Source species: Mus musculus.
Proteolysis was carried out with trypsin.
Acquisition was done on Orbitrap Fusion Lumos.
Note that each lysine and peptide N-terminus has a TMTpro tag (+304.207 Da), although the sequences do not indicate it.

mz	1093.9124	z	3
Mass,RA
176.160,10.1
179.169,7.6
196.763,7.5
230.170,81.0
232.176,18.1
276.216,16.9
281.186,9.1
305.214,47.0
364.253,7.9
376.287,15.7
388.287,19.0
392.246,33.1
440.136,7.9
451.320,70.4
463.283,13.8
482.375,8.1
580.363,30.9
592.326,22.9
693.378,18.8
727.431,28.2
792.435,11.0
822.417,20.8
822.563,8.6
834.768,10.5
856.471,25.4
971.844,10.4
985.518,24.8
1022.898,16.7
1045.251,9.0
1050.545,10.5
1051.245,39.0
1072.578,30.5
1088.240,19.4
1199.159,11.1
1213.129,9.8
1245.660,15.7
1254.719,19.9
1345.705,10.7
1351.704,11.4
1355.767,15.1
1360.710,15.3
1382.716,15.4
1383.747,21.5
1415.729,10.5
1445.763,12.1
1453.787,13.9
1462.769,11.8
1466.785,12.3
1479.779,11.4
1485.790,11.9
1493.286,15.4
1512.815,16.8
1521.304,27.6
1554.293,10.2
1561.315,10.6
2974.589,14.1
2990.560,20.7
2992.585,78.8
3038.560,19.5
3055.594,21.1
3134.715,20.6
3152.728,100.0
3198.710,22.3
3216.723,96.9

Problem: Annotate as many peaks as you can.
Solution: 451.320 y1 +K, 580.363 y2 +E, 727.431 y3 +F, 856.471 y4 +E, 985.518 y5 +E, 392.246 b1 +S, 463.283 b2 +A, 592.326 b3 +E, 693.378 b4 +T, 822.417 b5 +E, 1254.719 b6 +K, 364.253 a1, 1072.578 p-CH4SO³⁺, 1088.240 p-NH3³⁺, 305.214 intact tag

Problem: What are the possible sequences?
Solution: SAETEKEM(ox)ANM(ox)KEEFEK
How sure: high, 99%
Other contenders: none found

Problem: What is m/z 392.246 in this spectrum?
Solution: At m/z 392.246: b1, corresponding to the first residue (S), charge 1+.

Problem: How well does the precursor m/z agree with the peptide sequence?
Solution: The computed m/z is 1093.9125; the error is therefore -0.1 ppm.

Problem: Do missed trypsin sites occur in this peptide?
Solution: The enzyme failed to cut after K6 and K12, giving a count of 2.

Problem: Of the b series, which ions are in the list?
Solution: b1, b2, b3, b4, b5 and b6.